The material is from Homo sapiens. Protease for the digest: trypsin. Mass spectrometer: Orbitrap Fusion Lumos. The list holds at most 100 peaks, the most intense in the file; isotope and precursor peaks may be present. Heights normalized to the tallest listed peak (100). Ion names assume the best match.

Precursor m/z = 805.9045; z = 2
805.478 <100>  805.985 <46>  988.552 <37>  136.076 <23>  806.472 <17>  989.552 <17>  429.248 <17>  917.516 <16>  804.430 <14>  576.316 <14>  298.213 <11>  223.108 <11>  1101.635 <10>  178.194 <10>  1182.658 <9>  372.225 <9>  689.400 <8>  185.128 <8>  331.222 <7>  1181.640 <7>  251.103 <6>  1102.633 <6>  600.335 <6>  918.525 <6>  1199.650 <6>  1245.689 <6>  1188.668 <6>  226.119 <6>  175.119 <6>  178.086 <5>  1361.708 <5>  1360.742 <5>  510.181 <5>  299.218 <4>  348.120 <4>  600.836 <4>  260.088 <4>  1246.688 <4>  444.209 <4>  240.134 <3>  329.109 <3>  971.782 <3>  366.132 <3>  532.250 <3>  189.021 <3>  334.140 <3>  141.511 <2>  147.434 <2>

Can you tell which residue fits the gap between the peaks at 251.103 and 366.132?
With a residue mass of 115.027, aspartate (D) matches the gap of 115.029.

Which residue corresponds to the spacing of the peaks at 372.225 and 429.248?
The distance between the peaks is 57.023, which fits the residue mass of glycine (G), 57.021.

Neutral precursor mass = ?
It is 1609.794 Da, since (m/z − 1.00728) × 2 gives that value.

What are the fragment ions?
372.225 -> y3 +PQK | 429.248 -> y4 +G | 576.316 -> y5 +F | 689.400 -> y6 +I | 917.516 -> y8 +LD | 988.552 -> y9 +A | 1101.635 -> y10 +I | 1188.668 -> y11 +S | 1245.689 -> y12 +G | 251.103 -> b2 +YS | 366.132 -> b3 +D | 510.181 -> b5 +GS | 348.120 -> b3-H2O | 223.108 -> a2 | 185.128 -> int(IA) | 226.119 -> int(PQ) | 260.088 -> int(SDG) | 298.213 -> int(IAL) | 136.076 -> Y immonium | 299.218 -> int(IAL) iso1 | 918.525 -> y8 iso1 | 989.552 -> y9 iso1 | 1102.633 -> y10 iso1 | 1246.688 -> y12 iso1

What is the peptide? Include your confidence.
1. YSDGSIALDIFGPQK (very high, 99%)

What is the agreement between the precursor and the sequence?
Error -2.7 ppm vs. calculated m/z 805.9067.